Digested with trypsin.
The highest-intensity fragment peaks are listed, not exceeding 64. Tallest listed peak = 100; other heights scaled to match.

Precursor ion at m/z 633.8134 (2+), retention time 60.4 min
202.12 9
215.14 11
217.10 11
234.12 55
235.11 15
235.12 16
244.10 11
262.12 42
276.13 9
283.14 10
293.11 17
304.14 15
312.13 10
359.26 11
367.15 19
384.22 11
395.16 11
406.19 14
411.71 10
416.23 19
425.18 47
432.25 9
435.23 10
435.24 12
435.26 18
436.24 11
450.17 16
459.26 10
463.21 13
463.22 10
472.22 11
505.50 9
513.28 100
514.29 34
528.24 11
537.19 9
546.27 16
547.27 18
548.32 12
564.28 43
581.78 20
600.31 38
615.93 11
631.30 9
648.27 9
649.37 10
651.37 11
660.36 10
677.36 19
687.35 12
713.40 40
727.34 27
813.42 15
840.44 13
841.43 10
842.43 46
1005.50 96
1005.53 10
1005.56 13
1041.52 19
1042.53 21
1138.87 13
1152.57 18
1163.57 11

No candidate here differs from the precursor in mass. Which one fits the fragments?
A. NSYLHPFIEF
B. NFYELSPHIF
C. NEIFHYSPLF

B fits best.

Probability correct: 99%
Annotation:
y3: 416.23
y4: 513.28
y5: 600.31
y6: 713.40
y7: 842.43
y8: 1005.50
y9: 1152.57
b2: 262.12
b3: 425.18
b4-NH3: 537.19
a2: 234.12
int. PH: 235.12
int. YE: 293.11
int. YEL: 406.19